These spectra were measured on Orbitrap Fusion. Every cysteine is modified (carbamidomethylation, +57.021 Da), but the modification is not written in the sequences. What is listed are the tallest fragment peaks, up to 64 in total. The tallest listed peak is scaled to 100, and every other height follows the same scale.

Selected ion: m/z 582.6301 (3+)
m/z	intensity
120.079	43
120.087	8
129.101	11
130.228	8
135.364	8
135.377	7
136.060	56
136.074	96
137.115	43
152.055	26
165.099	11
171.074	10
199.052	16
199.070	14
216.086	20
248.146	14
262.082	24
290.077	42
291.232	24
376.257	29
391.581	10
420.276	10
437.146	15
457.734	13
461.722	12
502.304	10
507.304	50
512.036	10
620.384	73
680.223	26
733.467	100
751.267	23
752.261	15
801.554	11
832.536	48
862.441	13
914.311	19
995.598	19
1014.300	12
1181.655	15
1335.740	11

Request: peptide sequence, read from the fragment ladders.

The precursor at m/z 582.6301, charge 3+, has a neutral mass of 1744.868 Da.

y series | from C-terminus | start H2O + H+ (19.018):
y ion 291.232: +272.214 = a stretch that the mass alone does not identify
y ion 420.276: +129.044 = E
y ion 507.304: +87.028 = S
y ion 620.384: +113.080 = L/I
y ion 733.467: +113.083 = L/I
y ion 832.536: +99.069 = V
y ion 995.598: +163.062 = Y
y ion 1181.655: +186.057 = a gap (could be A + D, or E + G, in either order)
Remainder from the last y ion to MH+: 564.22 = a stretch that the mass alone does not identify

We read the b series from the N-terminus, starting from a proton (1.007):
b2 290.077: +289.070 = a gap (could be C(+57.02) + E, in either order)
b3 437.146: +147.069 = F
b5 680.223: +243.077 = a gap (could be D + Q, or E + N, in either order)
b6 751.267: +71.044 = A
b7 914.311: +163.044 = Y

The complement of y 1181.655 lies 128.08 from b 437.146: Q
The complement of y 1181.655 lies 114.99 from b 680.223: D

The steps fix [gap 289.070]FQDAYVLLSE[gap 272.214], where a mass stands for residues that they leave open. Leu and Ile weigh the same, so both are written L.

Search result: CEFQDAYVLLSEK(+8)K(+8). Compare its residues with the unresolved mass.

C(cam)E weighs 289.073, for the gap of 289.070.
K(+8)K(+8) weighs 272.218, for the gap of 272.214.
Calculated mass 1744.868 Da; observed 1744.868 Da.

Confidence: 0.99
Explained peaks:
- y2, 291.232
- y3, 420.276
- y4, 507.304
- y5, 620.384
- y6, 733.467
- y7, 832.536
- y8, 995.598
- y10, 1181.655
- b2, 290.077
- b3, 437.146
- b5, 680.223
- b6, 751.267
- b7, 914.311
- y1-H2O, 137.115
- a2, 262.082
- immonium F, 120.079
- immonium Y, 136.074
- b6 13C, 752.261